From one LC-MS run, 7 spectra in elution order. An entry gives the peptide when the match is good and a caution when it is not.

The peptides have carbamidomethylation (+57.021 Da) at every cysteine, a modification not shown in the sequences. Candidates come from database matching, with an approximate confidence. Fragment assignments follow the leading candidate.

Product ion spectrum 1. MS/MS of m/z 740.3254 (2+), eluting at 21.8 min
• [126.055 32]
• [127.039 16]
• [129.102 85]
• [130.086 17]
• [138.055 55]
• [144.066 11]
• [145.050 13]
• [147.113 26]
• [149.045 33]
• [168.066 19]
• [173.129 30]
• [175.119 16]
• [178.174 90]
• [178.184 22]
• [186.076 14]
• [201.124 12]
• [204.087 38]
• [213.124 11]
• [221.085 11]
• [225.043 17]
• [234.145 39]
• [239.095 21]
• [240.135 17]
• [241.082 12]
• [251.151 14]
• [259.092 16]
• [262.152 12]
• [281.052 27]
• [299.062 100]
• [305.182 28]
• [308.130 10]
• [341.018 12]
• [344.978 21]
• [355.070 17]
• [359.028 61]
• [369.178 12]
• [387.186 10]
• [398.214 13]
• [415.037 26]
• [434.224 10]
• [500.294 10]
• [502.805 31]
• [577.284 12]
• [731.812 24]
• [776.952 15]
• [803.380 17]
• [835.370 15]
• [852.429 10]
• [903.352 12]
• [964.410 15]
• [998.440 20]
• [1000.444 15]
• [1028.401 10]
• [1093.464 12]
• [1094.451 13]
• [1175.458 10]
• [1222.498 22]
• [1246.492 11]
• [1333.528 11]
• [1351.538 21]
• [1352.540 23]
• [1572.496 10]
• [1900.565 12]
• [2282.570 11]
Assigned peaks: 147.113 y(1) +K; 234.145 y(2) +S; 305.182 y(3) +A; 434.224 y(4) +E; 577.284 y(5) +E(+14.02); 835.370 y(7) +EE; 964.410 y(8) +E; 1093.464 y(9) +E; 1222.498 y(10) +E; 1351.538 y(11) +E; 387.186 b(3) +KEE; 903.352 b(7); 1175.458 b(9) +E(+14.02)E; 1246.492 b(10) +A; 1333.528 b(11) +S; 129.102 y(1)-H2O; 130.086 y(1)-NH3; 240.135 b(2)-H2O; 369.178 b(3)-H2O; 1028.401 b(8)-H2O; 731.812 precursor-NH3++; 1352.540 y(11) M+1
Shortlist:
#1 KEEEEEEE(+14.02)EASK	90%
Mods: methylation on E8 | Molecular formula: C59H94N14O30 | Precursor mass error: +6.9 ppm | Protein's organism: Mus musculus | Order taken from the database: none

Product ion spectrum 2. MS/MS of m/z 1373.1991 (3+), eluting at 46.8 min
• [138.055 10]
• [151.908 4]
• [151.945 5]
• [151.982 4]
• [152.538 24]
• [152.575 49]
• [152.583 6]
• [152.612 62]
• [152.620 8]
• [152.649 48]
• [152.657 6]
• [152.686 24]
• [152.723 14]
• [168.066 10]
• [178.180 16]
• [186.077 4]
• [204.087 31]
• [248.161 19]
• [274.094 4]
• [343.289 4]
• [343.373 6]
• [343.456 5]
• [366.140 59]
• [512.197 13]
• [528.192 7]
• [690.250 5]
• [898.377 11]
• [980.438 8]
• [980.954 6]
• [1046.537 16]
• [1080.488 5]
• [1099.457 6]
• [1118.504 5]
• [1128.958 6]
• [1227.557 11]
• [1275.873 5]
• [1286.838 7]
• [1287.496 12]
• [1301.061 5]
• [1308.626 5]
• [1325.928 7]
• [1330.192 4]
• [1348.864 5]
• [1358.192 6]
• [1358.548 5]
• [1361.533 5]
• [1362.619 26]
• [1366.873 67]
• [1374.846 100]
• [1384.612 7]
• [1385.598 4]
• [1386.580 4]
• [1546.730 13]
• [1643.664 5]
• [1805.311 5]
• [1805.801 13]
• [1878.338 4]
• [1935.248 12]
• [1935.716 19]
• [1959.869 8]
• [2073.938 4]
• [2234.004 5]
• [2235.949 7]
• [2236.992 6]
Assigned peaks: 248.161 y(2) +TK; 898.377 y(16)++; 1286.838 y(35)+++; 1935.248 b(35)++; 1366.873 precursor-H2O+++
Shortlist:
#1 EEGEEEEGAEEEEAAKDESEDTKEEEEGGEGEEEDTK with an M+1 precursor	45%

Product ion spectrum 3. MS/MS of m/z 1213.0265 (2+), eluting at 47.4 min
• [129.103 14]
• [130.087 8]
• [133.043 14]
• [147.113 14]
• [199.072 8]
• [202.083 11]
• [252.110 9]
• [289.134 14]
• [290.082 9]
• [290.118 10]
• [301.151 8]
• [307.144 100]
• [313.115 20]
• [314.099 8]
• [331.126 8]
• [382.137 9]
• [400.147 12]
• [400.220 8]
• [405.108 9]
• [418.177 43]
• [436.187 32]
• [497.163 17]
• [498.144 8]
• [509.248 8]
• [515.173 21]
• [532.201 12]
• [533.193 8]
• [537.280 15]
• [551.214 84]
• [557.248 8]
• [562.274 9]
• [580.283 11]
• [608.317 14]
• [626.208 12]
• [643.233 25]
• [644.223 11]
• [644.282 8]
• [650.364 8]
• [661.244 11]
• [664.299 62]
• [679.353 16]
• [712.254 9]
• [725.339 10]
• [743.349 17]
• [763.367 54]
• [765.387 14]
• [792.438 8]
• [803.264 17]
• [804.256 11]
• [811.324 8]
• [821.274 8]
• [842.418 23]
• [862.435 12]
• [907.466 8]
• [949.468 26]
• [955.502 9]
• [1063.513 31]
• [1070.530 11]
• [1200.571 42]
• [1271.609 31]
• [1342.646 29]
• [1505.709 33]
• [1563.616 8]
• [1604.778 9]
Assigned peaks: 147.113 y(1) +K; 307.144 y(2) +C; 436.187 y(3) +E; 551.214 y(4) +D; 664.299 y(5) +I; 763.367 y(6) +V; 862.435 y(7) +V; 949.468 y(8) +S; 1063.513 y(9) +N; 1200.571 y(10) +H; 1271.609 y(11) +A; 1342.646 y(12) +A; 1505.709 y(13) +Y; 1604.778 y(14) +V; 331.126 b(3) +ESN; 661.244 b(6) +SN(+0.98)Q; 821.274 b(7) +C; 1563.616 b(14); 129.103 y(1)-H2O; 130.087 y(1)-NH3; 289.134 y(2)-H2O; 290.118 y(2)-NH3; 418.177 y(3)-H2O; 199.072 b(2)-H2O; 313.115 b(3)-H2O; 314.099 b(3)-NH3; 400.147 b(4)-H2O; 515.173 b(5)-H2O; 643.233 b(6)-H2O; 644.223 b(6)-NH3; 803.264 b(7)-H2O; 804.256 b(7)-NH3; 202.083 internal SN; 252.110 internal HN; 290.082 internal EC; 301.151 internal NSV; 400.220 internal NSVV; 405.108 internal DEC; 133.043 immonium C(cam)
Shortlist:
#1 ESNSN(+0.98)QCVYAAHNSVVIDECK	65%
#2 ESNSNQ(+0.98)CVYAAHNSVVIDECK	30%
These differ only in where the modification sits.

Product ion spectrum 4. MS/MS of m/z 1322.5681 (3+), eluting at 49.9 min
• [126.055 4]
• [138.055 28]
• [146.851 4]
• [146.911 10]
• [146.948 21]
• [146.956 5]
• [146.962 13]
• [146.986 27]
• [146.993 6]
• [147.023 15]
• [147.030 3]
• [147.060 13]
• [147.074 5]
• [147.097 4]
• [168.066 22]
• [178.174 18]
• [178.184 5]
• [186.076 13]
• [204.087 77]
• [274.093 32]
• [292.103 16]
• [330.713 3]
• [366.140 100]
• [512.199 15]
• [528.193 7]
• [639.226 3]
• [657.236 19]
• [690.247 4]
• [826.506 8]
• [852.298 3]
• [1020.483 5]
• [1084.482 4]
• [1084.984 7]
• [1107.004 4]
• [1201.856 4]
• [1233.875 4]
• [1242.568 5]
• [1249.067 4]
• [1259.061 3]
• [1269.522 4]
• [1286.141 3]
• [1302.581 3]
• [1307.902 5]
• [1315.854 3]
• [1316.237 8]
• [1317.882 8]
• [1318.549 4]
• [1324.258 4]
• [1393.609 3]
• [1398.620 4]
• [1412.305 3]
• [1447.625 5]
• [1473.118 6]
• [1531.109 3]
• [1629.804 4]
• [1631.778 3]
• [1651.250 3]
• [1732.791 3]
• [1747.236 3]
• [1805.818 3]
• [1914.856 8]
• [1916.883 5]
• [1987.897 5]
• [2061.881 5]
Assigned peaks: 1473.118 y(27)++; 1020.483 b(11); 1107.004 b(22)++; 1316.237 precursor-H2O+++
Shortlist:
#1 TASLTSASSVDGSRPQPCAHSDSSEGMGQVNHTMEVSC with an M+1 precursor	45%
#2 TASLTSASSVDGSRPQPCAHSDSSEGMGQVN(+0.98)HTMEVSC	10%

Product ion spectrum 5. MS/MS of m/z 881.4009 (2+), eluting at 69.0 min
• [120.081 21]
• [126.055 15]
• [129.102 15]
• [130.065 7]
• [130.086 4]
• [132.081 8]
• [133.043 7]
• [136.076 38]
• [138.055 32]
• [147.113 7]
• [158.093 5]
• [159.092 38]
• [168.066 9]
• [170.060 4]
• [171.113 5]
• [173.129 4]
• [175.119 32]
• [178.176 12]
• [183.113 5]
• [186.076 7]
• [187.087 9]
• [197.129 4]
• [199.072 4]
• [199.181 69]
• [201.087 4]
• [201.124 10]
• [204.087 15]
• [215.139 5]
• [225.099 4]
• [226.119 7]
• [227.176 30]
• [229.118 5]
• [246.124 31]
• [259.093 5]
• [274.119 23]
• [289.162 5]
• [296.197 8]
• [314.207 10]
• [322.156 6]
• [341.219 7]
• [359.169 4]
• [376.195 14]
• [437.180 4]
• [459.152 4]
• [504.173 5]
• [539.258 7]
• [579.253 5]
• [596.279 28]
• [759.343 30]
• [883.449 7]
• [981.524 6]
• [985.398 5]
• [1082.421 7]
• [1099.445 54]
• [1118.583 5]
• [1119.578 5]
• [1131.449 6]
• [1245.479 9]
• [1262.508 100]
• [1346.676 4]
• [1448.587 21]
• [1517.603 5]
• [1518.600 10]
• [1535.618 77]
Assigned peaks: 175.119 y(1) +R; 289.162 y(2) +N; 376.195 y(3) +S; 539.258 y(4) +Y; 596.279 y(5) +G; 759.343 y(6) +Y; 1099.445 y(9) +D(-18.01)NE; 1262.508 y(10) +Y; 1448.587 y(11) +W; 1535.618 y(12) +S; 227.176 b(2) +LI; 314.207 b(3) +S; 158.093 y(1)-NH3; 359.169 y(3)-NH3; 579.253 y(5)-NH3; 985.398 y(8)-NH3; 1082.421 y(9)-NH3; 1245.479 y(10)-NH3; 1517.603 y(12)-H2O; 1518.600 y(12)-NH3; 296.197 b(3)-H2O; 199.181 a(2); 173.129 internal IS-CO; 183.113 internal IS-H2O; 201.124 internal IS; 246.124 internal SW-CO; 274.119 internal SW; 437.180 internal SWY; 504.173 internal YD(-18.01)NE; 136.076 immonium Y; 159.092 immonium W
Shortlist:
#1 LISWYD(-18.01)NEYGYSNR	90%
Mods: dehydration on D6 | Molecular formula: C81H108N20O25 | Precursor mass error: +4.4 ppm | Order taken from the database: D6-E8

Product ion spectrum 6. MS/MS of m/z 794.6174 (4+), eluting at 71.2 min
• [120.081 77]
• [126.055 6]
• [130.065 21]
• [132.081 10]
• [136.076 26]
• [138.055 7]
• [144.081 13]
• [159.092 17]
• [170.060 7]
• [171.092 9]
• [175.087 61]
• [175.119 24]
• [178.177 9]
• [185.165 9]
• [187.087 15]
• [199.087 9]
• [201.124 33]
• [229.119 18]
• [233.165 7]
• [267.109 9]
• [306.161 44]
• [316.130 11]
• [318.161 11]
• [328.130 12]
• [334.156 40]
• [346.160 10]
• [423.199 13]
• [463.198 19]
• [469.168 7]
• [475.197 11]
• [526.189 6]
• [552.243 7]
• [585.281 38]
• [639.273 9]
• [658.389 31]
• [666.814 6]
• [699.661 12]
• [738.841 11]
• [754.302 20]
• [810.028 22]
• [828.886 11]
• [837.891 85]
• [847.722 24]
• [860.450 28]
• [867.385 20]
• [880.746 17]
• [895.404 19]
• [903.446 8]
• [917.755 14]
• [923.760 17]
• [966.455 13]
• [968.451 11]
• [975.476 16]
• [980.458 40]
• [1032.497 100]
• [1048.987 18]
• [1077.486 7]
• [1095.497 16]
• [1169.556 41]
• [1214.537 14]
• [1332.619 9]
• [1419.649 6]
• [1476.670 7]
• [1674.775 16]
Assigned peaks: none made
Shortlist: no reliable match

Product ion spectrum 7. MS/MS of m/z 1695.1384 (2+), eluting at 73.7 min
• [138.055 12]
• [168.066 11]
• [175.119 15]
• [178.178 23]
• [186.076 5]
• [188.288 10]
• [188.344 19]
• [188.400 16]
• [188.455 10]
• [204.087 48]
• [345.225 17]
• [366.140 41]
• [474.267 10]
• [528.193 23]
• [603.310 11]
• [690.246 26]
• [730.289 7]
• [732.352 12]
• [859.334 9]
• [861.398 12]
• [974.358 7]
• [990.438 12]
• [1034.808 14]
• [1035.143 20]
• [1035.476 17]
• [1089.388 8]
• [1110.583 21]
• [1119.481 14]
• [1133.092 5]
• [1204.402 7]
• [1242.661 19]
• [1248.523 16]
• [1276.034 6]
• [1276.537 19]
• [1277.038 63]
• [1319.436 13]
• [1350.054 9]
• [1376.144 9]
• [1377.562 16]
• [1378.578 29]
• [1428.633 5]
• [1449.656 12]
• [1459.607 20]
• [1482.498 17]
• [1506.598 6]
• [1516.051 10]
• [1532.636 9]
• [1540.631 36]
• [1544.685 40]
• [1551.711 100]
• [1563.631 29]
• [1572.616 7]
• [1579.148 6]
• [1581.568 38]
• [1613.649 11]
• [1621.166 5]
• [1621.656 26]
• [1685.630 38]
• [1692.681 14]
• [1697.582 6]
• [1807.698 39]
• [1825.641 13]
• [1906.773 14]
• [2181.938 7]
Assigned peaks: 175.119 y(1) +R; 345.225 y(3) +GL; 474.267 y(4) +E; 603.310 y(5) +E; 732.352 y(6) +E; 861.398 y(7) +E; 990.438 y(8) +E; 1119.481 y(9) +E; 1248.523 y(10) +E; 1377.562 y(11) +E; 1506.598 y(12) +E; 1563.631 y(13) +G; 1692.681 y(14) +E; 1807.698 y(15) +D; 1906.773 y(16) +V; 1516.051 y(25)++; 730.289 b(6); 859.334 b(7) +E; 974.358 b(8) +D; 1089.388 b(9) +D; 1204.402 b(10) +D; 1319.436 b(11) +D; 1482.498 b(12) +Y; 1581.568 b(13) +V; 1825.641 b(15) +DE; 1685.630 precursor-H2O++
Shortlist:
#1 DEIQDEEDDDDYVDEGEEEEEEEEEGLR with an M+1 precursor	99%
Mods: none | Molecular formula: C134H194N32O71 | Protein's organism: Mus musculus | Order taken from the database: D1-I3, Q4-E6, G26-L27

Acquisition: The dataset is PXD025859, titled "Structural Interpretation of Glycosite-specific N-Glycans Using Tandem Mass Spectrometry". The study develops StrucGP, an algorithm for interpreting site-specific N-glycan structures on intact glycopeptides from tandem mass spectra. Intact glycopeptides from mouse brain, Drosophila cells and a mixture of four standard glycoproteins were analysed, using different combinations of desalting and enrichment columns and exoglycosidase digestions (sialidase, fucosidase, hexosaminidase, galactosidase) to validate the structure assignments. Sample conditions: organism: Mus musculus; material: brain; treatment: hexosaminidase. Digestion protease: trypsin. The mass spectrometer used was Orbitrap Fusion Lumos, with HCD as the fragmentation method.